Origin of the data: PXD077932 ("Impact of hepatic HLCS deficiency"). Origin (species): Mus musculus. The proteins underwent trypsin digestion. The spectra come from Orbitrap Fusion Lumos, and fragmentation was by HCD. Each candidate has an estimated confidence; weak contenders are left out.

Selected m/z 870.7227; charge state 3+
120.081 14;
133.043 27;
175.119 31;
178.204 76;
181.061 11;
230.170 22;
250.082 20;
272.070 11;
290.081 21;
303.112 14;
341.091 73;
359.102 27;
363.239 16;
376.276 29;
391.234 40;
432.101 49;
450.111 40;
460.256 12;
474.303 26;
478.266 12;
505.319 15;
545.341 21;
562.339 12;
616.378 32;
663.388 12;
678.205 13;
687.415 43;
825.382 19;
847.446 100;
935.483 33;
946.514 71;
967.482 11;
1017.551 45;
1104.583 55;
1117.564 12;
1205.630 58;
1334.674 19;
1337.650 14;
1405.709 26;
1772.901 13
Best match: EC[Carbamidomethyl]C[Carbamidomethyl]MPPPVSM[Oxidation]AETSAVC[Carbamidomethyl]AAASVLR (prob. 80%) or EC[Carbamidomethyl]C[Carbamidomethyl]M[Oxidation]PPPVSMAETSAVC[Carbamidomethyl]AAASVLR (prob. 5%) or EC[Carbamidomethyl]C[Carbamidomethyl]MPP[Oxidation]PVSMAETSAVC[Carbamidomethyl]AAASVLR (prob. 5%) or EC[Carbamidomethyl]C[Carbamidomethyl]MPPP[Oxidation]VSMAETSAVC[Carbamidomethyl]AAASVLR (prob. 5%)
From protein: 2-hydroxyacyl-CoA lyase 1 (Hacl1, Q9QXE0); Position in protein: 191-214
Fragment matches (best match):
C(cam) immonium	133.043
y1	175.119
b2-H2O	272.070
b2	290.081
int. C[Carbamidomethyl]AA	303.112
int. PPPV	391.234
b3-H2O	432.101
b3	450.111
y4	474.303
int. PPPVS	478.266
y5	545.341
y6	616.378
b5	678.205
y7	687.415
y8	847.446
y9	946.514
y10	1017.551
y11	1104.583
y12	1205.630
y13	1334.674
y14	1405.709